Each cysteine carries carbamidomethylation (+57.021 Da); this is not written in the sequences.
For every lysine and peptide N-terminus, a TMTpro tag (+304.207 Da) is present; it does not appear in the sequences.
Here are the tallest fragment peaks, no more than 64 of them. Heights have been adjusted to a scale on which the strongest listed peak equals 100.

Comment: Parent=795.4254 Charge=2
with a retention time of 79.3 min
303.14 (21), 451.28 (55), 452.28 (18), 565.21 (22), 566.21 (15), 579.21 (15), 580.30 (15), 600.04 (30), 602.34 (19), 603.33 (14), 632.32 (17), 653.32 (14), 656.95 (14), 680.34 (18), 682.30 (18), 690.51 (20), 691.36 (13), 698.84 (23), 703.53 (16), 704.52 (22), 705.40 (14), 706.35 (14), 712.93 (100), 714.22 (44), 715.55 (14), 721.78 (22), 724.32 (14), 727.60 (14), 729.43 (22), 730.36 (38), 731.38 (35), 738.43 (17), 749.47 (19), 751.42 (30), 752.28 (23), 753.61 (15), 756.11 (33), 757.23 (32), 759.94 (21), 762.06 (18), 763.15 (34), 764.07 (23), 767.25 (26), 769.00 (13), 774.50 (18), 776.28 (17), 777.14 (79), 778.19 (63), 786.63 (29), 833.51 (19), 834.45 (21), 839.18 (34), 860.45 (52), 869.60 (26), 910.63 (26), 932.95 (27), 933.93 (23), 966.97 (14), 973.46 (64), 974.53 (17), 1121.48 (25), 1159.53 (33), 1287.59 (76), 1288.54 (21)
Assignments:
- b10²⁺, 712.93
- b9, 1287.59
- b7, 973.46
- b6, 860.45
- y5, 730.36
- b8, 1159.53
- p-H2O²⁺, 786.63
- b9 iso1, 1288.54
- y2, 303.14
- b7 iso1, 974.53
- b4, 632.32
Matches:
1. NAAAVELWQHF (98%)
PTMs: only the fixed ones
Monoisotopic mass: 1588.8323 Da
Precursor error: +2.5 ppm
Intensity explained: 27%
Backbone bonds with an ion: 6 of 10
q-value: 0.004
Protein match: Nesprin-3 (SYNE3, Q6ZMZ3)
Residues: 435-445
Taxon: Homo sapiens
Observed mass: 1588.836 Da
Termini: one end was not made by the enzyme
Residues the ladder does not order: N1-A4, V5-E6

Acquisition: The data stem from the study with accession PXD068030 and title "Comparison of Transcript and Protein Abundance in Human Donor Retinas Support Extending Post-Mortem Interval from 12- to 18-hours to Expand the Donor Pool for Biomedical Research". Sample organism: Homo sapiens. Experimental condition: material: retina (macular punch inferior to fovea); mixed in multiplex: post-mortem interval 12 h and 18 h, 7 donors; fraction: high pH fraction 25% acetonitrile. Enzyme used for proteolysis: trypsin. Spectra were recorded on Orbitrap Eclipse using CID fragmentation. Fragment m/z values are accurate only to about 0.5.